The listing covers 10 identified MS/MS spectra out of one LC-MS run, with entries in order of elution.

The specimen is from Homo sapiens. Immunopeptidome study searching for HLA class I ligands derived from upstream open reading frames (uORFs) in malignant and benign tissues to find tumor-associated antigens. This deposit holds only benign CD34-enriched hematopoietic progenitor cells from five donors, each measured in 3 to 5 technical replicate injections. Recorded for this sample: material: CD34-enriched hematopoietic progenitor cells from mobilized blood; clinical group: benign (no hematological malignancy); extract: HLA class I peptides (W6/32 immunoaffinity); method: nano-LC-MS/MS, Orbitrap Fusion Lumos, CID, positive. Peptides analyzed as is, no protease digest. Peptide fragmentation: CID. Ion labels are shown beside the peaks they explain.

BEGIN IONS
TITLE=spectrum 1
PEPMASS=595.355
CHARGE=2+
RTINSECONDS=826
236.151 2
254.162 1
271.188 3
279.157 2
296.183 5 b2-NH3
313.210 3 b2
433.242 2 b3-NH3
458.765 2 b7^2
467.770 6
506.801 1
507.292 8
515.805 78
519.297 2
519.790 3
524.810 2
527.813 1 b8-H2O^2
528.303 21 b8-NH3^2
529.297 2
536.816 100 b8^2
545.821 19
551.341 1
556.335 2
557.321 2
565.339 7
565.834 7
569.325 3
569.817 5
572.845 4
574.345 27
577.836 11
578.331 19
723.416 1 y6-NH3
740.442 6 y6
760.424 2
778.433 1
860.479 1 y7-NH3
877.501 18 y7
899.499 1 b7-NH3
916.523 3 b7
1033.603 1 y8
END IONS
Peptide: RRHPQLQRV 0.99
Theoretical neutral mass: 1188.6952 Da | Explained intensity: 43% | Organism: Homo sapiens | Order not fixed by the main ion series: P4-Q7

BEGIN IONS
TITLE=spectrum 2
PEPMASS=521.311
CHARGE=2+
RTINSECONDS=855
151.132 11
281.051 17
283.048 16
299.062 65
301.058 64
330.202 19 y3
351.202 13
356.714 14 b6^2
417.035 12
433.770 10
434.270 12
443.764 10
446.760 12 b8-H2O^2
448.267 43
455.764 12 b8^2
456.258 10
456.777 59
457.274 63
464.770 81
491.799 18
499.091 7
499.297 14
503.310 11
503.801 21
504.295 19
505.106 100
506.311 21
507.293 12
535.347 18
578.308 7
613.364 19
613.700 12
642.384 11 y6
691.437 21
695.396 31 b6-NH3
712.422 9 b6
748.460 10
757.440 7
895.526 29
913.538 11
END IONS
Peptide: RRSPSKPTL 0.90
Theoretical neutral mass: 1040.6091 Da | Explained intensity: 11% | Organism: Homo sapiens | Order not fixed by the main ion series: R1-S3, P4-K6, P7-T8

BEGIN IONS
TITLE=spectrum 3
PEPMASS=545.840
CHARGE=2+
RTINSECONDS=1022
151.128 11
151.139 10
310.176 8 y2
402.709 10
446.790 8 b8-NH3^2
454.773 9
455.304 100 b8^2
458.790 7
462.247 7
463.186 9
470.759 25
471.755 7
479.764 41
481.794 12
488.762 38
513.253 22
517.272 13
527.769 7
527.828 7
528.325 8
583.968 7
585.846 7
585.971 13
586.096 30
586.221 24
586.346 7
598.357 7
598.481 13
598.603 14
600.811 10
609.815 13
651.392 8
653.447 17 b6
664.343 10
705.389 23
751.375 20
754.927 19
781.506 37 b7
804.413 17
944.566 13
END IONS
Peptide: ARAKLLQKY 0.90
Theoretical neutral mass: 1089.6659 Da | Explained intensity: 25% | Organism: Homo sapiens | Order not fixed by the main ion series: A1-L6

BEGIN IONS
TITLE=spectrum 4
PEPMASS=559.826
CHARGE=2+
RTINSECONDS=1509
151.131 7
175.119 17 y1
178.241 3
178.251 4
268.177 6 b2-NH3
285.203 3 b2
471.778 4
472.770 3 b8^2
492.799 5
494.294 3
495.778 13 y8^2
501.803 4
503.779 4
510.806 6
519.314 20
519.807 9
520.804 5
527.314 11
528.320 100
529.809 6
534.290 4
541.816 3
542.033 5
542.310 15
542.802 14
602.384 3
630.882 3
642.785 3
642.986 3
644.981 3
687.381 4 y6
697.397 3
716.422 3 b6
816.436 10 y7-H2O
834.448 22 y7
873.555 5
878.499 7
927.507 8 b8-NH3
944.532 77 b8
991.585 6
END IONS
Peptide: KRFGLNIDR 0.99
Theoretical neutral mass: 1117.6356 Da | Explained intensity: 38% | Organism: Homo sapiens | Order not fixed by the main ion series: G4-N6, I7-D8
Probably mixed in: KLFEKVKEV [z=2] - 602.384 y5 | 873.555 b7 | 878.499 y7 | 991.585 y8

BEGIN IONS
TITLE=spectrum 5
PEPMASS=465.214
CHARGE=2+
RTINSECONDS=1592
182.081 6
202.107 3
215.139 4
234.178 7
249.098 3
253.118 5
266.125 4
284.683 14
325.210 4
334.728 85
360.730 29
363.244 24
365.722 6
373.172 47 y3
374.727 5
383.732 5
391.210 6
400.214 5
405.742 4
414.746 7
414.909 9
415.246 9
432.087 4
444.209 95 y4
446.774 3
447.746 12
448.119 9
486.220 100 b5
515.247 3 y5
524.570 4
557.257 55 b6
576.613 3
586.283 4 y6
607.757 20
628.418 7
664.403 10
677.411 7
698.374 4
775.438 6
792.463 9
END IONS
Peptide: DEVAAAPEQ 0.99
Theoretical neutral mass: 928.4138 Da | Explained intensity: 47% | Order not fixed by the main ion series: D1-V3, P7-Q9

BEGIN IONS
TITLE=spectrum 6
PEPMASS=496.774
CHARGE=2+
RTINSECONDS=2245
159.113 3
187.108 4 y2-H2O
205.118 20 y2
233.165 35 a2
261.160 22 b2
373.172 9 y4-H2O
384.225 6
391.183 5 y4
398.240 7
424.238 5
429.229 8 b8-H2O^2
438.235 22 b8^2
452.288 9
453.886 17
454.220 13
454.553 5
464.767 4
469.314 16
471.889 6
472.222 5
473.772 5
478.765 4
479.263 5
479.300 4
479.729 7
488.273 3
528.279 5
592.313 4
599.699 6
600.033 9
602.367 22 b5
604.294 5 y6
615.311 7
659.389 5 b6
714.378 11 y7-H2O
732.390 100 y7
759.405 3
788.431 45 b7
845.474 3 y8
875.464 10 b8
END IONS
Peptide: FLKNVGESV 0.99
Theoretical neutral mass: 991.5338 Da | Explained intensity: 67% | Organism: Homo sapiens | Order not fixed by the main ion series: N4-V5

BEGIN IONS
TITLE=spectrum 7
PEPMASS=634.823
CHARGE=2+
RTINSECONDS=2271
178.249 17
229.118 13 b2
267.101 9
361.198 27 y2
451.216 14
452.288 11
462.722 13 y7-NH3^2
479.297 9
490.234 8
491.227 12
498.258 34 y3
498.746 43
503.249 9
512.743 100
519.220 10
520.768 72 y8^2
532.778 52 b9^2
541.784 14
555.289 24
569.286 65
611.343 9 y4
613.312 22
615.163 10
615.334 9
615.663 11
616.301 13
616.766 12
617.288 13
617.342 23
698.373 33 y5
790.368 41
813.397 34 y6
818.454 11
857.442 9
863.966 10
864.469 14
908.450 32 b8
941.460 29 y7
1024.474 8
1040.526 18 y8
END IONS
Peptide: VEVQDSIHRW 0.99
Theoretical neutral mass: 1267.6309 Da | Explained intensity: 40% | Organism: Homo sapiens | Order not fixed by the main ion series: V1-E2

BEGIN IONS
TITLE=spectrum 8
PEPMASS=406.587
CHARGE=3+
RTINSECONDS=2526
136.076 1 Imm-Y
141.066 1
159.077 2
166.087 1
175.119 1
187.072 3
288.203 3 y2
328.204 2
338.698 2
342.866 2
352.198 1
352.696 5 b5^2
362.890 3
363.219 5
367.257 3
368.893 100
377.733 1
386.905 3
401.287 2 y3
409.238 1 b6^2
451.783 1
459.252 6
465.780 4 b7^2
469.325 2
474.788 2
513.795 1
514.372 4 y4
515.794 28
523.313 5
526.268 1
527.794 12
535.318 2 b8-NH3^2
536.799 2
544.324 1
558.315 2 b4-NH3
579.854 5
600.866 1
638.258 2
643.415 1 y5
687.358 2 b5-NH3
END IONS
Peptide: RRVYEILRL 0.90
Theoretical neutral mass: 1216.7404 Da | Explained intensity: 12% | Organism: Homo sapiens | Order not fixed by the main ion series: R1-Y4, R8-L9

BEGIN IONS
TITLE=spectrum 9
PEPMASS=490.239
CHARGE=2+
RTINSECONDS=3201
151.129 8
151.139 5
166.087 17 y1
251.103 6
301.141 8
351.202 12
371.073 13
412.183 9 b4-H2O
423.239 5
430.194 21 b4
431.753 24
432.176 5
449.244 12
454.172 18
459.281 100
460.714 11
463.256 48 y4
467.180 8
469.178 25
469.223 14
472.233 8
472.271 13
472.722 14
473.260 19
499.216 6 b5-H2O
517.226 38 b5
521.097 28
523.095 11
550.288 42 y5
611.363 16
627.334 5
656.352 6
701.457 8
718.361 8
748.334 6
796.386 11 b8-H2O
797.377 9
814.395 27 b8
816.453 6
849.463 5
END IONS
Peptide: AETQSPSLF 0.90
Theoretical neutral mass: 978.4658 Da | Explained intensity: 33% | Organism: Homo sapiens | Order not fixed by the main ion series: A1-Q4, P6-L8

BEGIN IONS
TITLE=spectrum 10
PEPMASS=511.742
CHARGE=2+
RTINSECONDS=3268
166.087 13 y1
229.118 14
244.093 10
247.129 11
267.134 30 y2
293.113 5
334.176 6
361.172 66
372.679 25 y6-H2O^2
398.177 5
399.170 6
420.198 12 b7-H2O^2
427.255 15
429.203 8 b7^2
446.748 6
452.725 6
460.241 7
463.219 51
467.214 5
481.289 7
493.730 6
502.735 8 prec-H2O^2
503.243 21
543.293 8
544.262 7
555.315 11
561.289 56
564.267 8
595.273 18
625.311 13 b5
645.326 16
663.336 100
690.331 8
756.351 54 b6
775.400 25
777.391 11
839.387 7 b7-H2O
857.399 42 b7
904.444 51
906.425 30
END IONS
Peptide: YPHNLMTF 0.95
Theoretical neutral mass: 1021.4691 Da | Explained intensity: 26% | Organism: Homo sapiens | Order not fixed by the main ion series: Y1-L5
Probably mixed in: GLYETVNEV [z=2] - 247.129 y2 | 334.176 b3 | 361.172 y3 | 460.241 y4 | 463.219 b4 | 561.289 y5 | 564.267 b5 | 663.336 b6 | 690.331 y6 | 906.425 b8